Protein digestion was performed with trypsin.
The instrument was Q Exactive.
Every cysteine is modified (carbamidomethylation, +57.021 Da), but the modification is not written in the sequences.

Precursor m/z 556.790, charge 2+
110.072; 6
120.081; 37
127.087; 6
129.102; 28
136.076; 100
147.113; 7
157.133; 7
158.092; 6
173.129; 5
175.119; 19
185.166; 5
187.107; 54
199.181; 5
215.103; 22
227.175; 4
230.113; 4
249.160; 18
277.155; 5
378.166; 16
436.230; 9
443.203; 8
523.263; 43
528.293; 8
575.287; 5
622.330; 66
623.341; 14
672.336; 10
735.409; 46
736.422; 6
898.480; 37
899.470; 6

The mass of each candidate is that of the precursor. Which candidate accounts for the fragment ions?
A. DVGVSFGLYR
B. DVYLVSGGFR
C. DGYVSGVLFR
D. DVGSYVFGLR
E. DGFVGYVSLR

Result: B, DVYLVSGGFR.

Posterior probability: 0.99
Fragment annotation: 120.081 [Imm-F], 136.076 [Imm-Y], 158.092 [y1-NH3+], 175.119 [y1+], 187.107 [a2+], 215.103 [b2+], 249.160 [internal-YL-CO], 277.155 [internal-YL], 378.166 [b3+], 436.230 [y4+], 523.263 [y5+], 622.330 [y6+], 735.409 [y7+], 898.480 [y8+]